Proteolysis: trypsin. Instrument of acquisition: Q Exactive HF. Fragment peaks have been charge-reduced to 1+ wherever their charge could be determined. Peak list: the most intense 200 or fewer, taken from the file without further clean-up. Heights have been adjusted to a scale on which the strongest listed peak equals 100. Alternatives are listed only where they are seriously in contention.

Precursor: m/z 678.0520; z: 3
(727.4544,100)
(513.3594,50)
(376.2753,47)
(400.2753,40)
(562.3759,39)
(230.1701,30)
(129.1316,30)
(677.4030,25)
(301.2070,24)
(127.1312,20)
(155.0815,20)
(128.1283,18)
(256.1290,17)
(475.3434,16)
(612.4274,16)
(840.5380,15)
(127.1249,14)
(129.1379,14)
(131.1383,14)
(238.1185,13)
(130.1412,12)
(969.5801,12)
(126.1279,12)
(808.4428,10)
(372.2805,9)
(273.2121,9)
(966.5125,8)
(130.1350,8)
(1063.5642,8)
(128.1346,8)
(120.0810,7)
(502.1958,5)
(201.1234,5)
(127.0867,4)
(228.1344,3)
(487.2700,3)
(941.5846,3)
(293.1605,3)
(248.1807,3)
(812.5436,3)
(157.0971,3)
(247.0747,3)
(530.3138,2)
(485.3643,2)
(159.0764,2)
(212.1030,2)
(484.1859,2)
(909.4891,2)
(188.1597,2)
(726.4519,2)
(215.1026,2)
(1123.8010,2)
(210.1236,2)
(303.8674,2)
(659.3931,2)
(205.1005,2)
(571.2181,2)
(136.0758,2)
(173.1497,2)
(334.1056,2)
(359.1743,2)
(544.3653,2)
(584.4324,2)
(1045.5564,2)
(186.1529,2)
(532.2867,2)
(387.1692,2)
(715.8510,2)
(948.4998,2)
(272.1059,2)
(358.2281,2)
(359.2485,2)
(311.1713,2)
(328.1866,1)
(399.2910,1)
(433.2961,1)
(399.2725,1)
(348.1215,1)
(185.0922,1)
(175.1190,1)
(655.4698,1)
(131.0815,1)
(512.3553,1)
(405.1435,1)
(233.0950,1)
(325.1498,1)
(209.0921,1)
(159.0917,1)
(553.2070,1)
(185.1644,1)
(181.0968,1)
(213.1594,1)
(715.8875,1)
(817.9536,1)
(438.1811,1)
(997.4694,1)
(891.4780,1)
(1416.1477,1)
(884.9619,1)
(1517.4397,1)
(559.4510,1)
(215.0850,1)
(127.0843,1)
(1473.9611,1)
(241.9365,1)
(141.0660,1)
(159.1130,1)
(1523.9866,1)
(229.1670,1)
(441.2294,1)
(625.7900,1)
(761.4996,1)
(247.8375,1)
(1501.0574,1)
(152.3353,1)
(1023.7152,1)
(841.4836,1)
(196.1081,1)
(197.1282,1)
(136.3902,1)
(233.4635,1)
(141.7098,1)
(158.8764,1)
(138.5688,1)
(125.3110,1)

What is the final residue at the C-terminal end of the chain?
K, that is, lysine.

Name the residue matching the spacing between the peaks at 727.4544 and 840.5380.
The residue matching the gap of 113.0836 is leucine or isoleucine (L/I), residue mass 113.0841.

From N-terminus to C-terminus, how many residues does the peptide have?
Peptide length = 15 residues.

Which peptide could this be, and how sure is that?
(tmt)-AVLVDLEPGTMDSVK(tmt), 99%

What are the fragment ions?
- y1 +K(tmt), 376.2753
- y2 +V, 475.3434
- y3 +S, 562.3759
- y5 +MD, 808.4428
- y6 +T, 909.4891
- y7 +G, 966.5125
- y8 +P, 1063.5642
- y8++, 532.2867
- b1 +(tmt)-A, 301.2070
- b2 +V, 400.2753
- b3 +L, 513.3594
- b4 +V, 612.4274
- b5 +D, 727.4544
- b6 +L, 840.5380
- b7 +E, 969.5801
- y1-NH3, 359.2485
- y3-H2O, 544.3653
- y4-H2O, 659.3931
- y6-H2O, 891.4780
- y7-H2O, 948.4998
- y8-H2O, 1045.5564
- a1, 273.2121
- a2, 372.2805
- a3, 485.3643
- a4, 584.4324
- a6, 812.5436
- a7, 941.5846
- internal PG-CO, 127.0867
- internal GT-CO, 131.0815
- internal GT-H2O, 141.0660
- internal PG, 155.0815
- internal GT, 159.0764
- internal VL-CO, 185.1644
- internal TM-CO, 205.1005
- internal VL, 213.1594
- internal TM-H2O, 215.0850
- internal VD, 215.1026
- internal TM, 233.0950
- internal PGT-H2O, 238.1185
- internal MD, 247.0747
- internal PGT, 256.1290
- internal LVD, 328.1866
- internal MDS, 334.1056
- internal TMD, 348.1215
- internal PGTM, 387.1692
- internal GTMD, 405.1435
- internal PGTMD, 502.1958
- cleaved tag, 230.1701
- reporter ion, 126.1279
- reporter ion, 127.1249
- reporter ion, 127.1312
- reporter ion, 128.1283
- reporter ion, 128.1346
- reporter ion, 129.1316
- reporter ion, 129.1379
- reporter ion, 130.1350
- reporter ion, 130.1412
- reporter ion, 131.1383